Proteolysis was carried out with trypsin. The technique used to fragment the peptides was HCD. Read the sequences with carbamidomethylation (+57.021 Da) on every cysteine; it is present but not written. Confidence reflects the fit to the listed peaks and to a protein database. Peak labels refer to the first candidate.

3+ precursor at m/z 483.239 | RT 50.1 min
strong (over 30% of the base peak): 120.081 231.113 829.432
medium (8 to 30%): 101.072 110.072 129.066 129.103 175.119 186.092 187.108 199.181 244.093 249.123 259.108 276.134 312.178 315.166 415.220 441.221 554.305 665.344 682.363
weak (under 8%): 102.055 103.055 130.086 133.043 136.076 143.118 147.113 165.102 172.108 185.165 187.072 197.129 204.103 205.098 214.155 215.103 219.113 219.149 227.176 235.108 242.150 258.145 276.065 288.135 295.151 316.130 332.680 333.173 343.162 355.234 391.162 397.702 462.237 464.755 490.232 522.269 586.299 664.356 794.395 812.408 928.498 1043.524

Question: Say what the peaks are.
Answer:
175.119	y1
312.178	y2
441.221	y3
554.305	y4
682.363	y5
829.432	y6
415.220	y6^2+
928.498	y7
464.755	y7^2+
1043.524	y8
522.269	y8^2+
586.299	y10^2+
295.151	y2-NH3
664.356	y5-H2O
665.344	y5-NH3
332.680	y5-H2O^2+
333.173	y5-NH3^2+
812.408	y6-NH3
259.108	b2-H2O
316.130	b3-H2O
102.055	a1
249.123	a2
129.066	internal GA
187.072	internal AD
187.108	internal DV-CO
205.098	internal FG
214.155	internal QL-CO
215.103	internal DV
242.150	internal QL
244.093	internal GAD
276.134	internal FQ
343.162	internal GADV
391.162	internal FGAD
490.232	internal DVFQ
101.072	Imm-Q
110.072	Imm-H
120.081	Imm-F

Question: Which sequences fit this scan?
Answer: {"EFGADVFQLEHR": 0.99}